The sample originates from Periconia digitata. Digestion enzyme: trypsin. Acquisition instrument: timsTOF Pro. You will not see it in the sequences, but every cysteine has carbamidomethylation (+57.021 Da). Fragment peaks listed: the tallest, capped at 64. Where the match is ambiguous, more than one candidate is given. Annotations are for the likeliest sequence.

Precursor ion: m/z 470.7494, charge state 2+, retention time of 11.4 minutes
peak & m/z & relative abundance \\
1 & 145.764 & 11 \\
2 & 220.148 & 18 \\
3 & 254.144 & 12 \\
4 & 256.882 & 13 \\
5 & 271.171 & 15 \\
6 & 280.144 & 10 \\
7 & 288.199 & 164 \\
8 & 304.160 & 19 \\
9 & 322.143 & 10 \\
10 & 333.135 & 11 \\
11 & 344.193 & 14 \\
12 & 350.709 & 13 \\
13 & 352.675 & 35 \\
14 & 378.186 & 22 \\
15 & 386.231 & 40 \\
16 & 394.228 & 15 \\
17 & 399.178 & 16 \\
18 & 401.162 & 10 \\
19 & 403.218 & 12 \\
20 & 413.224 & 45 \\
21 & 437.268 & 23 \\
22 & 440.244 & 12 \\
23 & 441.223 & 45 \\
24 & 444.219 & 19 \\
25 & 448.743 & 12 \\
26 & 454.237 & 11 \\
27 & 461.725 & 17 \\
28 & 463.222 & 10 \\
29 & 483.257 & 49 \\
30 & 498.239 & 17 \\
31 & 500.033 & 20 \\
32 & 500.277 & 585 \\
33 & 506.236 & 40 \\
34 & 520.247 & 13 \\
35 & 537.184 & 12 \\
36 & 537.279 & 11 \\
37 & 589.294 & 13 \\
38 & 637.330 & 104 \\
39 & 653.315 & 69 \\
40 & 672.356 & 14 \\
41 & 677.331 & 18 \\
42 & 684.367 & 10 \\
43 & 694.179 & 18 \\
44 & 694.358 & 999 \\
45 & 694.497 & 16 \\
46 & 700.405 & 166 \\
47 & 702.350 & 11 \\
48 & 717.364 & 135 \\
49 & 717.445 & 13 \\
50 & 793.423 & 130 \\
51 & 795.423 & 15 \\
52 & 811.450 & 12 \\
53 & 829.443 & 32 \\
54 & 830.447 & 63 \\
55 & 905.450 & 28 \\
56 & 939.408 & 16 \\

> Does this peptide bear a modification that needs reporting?
The answer is no.

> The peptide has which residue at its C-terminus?
Arginine, R.

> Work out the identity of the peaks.
288.199 = y_2 +LR | 403.218 = y_3 +D | 500.277 = y_4 +P | 637.330 = y_5 +H | 694.358 = y_6 +G | 793.423 = y_7 +V | 304.160 = b_3 +FVG | 441.223 = b_4 +H | 653.315 = b_6 +PD | 271.171 = y_2-NH3 | 483.257 = y_4-NH3 | 677.331 = y_6-NH3 | 413.224 = a_4 | 463.222 = internal HPDL

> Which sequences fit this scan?
FVGHPDLR
Estimated probability: 0.99
Close rivals: n/a